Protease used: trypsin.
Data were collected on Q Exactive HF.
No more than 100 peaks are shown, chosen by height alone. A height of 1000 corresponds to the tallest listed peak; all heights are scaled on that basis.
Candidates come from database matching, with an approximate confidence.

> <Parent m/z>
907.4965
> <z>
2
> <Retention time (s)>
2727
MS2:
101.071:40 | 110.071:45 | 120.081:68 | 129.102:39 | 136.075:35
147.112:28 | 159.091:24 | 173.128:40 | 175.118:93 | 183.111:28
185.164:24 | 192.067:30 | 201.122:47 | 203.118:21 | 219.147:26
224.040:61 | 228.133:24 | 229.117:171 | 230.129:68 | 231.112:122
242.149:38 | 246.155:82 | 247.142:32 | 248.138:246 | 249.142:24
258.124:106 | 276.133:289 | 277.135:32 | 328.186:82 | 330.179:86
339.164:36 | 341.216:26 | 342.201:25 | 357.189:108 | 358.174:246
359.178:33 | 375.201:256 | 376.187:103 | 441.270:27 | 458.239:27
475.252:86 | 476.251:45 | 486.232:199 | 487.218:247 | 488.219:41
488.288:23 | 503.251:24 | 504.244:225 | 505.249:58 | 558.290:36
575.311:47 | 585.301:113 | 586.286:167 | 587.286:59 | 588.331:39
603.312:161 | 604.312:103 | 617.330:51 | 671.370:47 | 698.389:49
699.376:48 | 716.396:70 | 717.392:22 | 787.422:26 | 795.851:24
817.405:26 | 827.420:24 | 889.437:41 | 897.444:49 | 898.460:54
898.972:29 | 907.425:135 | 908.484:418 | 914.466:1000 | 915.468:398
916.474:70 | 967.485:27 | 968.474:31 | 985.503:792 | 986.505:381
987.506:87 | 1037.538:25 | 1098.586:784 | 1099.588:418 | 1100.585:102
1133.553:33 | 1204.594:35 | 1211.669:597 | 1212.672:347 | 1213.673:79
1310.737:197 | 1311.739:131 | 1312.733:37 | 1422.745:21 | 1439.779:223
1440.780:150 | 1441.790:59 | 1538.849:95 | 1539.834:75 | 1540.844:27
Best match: QFVEVIIAPNVTQEAR
Assignment confidence: confident
Monoisotopic mass: 1812.9734 Da; Mass error: +2.8 ppm; Share of listed intensity explained: 83%; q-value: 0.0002
Fragment matches:
a1: 101.07
immonium F: 120.08
int(VT-CO): 173.13
y1: 175.12
int(VT-H2O): 183.11
int(VT): 201.12
int(FV-CO): 219.15
int(VE): 229.12
y2: 246.16
int(FV): 247.14
a2: 248.14
a2 M+1: 249.14
b2-H2O: 258.12
b2: 276.13
b2 M+1: 277.14
int(VEV): 328.19
int(EVI): 342.20
b3-H2O: 357.19
b3-NH3: 358.17
b3-NH3 M+1: 359.18
b3: 375.20
int(FVE): 376.19
int(VEVI): 441.27
int(FVEV): 475.25
a4: 476.25
b4-H2O: 486.23
b4-NH3: 487.22
b4-NH3 M+1: 488.22
y4: 503.25
b4: 504.24
b4 M+1: 505.25
b5-H2O: 585.30
b5-NH3: 586.29
b5-NH3 M+1: 587.29
b5: 603.31
b5 M+1: 604.31
b6-H2O: 698.39
b6: 716.40
y8-NH3: 897.44
y8: 914.47
y8 M+1: 915.47
y8 M+2: 916.47
y9-H2O: 967.49
y9-NH3: 968.47
y9: 985.50
y9 M+1: 986.51
y9 M+2: 987.51
y10: 1098.59
y10 M+1: 1099.59
y10 M+2: 1100.59
y11: 1211.67
y11 M+1: 1212.67
y11 M+2: 1213.67
y12: 1310.74
y12 M+1: 1311.74
y12 M+2: 1312.73
b13: 1439.78
b13 M+1: 1440.78
b13 M+2: 1441.79
y14: 1538.85